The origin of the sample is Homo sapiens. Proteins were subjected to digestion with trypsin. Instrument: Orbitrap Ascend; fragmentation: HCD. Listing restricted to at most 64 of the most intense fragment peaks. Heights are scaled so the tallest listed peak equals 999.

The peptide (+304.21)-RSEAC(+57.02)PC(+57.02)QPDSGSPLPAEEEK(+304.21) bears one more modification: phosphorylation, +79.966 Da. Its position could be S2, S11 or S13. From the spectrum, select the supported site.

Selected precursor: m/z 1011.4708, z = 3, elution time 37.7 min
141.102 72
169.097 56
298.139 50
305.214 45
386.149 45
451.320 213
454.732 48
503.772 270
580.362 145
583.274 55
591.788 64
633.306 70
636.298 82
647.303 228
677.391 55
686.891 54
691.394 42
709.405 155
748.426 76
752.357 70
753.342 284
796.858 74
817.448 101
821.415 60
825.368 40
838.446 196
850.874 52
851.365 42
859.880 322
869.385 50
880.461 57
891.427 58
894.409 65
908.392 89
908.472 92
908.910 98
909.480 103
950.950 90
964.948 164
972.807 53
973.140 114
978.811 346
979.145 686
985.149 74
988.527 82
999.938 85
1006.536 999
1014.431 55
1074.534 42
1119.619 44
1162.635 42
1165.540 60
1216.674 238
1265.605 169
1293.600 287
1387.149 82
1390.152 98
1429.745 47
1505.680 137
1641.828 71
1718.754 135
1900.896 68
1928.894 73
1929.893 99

The modification is assigned to S13: (+304.21)-RSEAC(+57.02)PC(+57.02)QPDSGS(+79.97)PLPAEEEK(+304.21). Modification at S13 explains b11^2+ at 796.858 and b12^2+ at 825.368; modification at S11 does not. There is a fit between b8^2+ at 647.303, b10^2+ at 753.342 and b8 at 1293.600 and S13, and none between b8^2+ at 647.303, b10^2+ at 753.342 and b8 at 1293.600 and S2.

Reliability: 0.99
Annotated peaks:
* 451.320 = y1
* 580.362 = y2
* 709.405 = y3
* 838.446 = y4
* 909.480 = y5
* 1006.536 = y6
* 503.772 = y6^2+
* 1119.619 = y7
* 1216.674 = y8
* 677.391 = b3
* 748.426 = b4
* 454.732 = b5^2+
* 1165.540 = b7
* 583.274 = b7^2+
* 1293.600 = b8
* 647.303 = b8^2+
* 1505.680 = b10
* 753.342 = b10^2+
* 796.858 = b11^2+
* 825.368 = b12^2+
* 691.394 = y3-18
* 821.415 = y4-17
* 988.527 = y6-18
* 1429.745 = y11-98
* 1641.828 = y13-98
* 891.427 = b5-17
* 1718.754 = b13-98
* 859.880 = b13-98^2+
* 1928.894 = b15-98
* 964.948 = b15-98^2+
* 1265.605 = a8
* 978.811 = precursor-98^3+
* 141.102 = int PA-28
* 169.097 = int PA
* 298.139 = int PAE
* 386.149 = int PC(+57.02)Q
* 305.214 = intact tag
* 979.145 = precursor-98^3+ M+1
* 1929.893 = b15-98 M+1